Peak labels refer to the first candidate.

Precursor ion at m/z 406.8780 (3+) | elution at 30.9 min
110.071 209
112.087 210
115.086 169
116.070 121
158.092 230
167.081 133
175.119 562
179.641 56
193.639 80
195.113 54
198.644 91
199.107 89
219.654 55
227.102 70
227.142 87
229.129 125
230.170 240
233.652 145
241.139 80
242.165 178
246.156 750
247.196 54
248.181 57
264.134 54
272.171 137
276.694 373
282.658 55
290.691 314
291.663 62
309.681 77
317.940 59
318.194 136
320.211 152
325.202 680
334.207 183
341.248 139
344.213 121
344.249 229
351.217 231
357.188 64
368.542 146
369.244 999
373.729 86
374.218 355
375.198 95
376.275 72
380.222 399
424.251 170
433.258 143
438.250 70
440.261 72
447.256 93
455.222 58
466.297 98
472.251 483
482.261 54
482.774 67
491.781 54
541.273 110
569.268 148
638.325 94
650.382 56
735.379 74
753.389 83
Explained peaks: y_1 = 175.119, y_2 = 246.156, y_3 = 375.198, y_4 = 472.251, b_1(2+) = 193.639, b_2(2+) = 242.165, b_3(2+) = 290.691, y_1-NH3 = 158.092, y_2-NH3 = 229.129, y_3-H2O = 357.188, y_4-NH3 = 455.222, y_5-H3PO4 = 541.273, y_6-H3PO4 = 638.325, y_7-H3PO4 = 735.379, b_2-NH3 = 466.297, b_2-NH3(2+) = 233.652, b_4-H3PO4(2+) = 325.202, b_5-H3PO4(2+) = 373.729, b_6-H3PO4(2+) = 438.250, precursor-H3PO4(3+) = 374.218, internal PP = 195.113, internal PE-CO = 199.107, internal PE = 227.102, Imm-R-NH3 = 112.087, tag ion = 230.170
Proposed peptides:
1. (+229.16)-RPPS(+79.97)PEAR (99%)
Calculated mass: 1217.6121 Da
Precursor error: +0.1 ppm
Intensity explained: 48%
Measured neutral mass: 1217.612 Da
Order taken from the database: none

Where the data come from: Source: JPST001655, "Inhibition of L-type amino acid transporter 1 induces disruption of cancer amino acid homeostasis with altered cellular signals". The sample was taken from Homo sapiens. Sample details: material: biliary tract cancer cells; strain: KKU-100; time: 30 min; extract: Fe(III)-IMAC phosphopeptide enrichment. The digest was prepared with trypsin. Instrument: Q Exactive.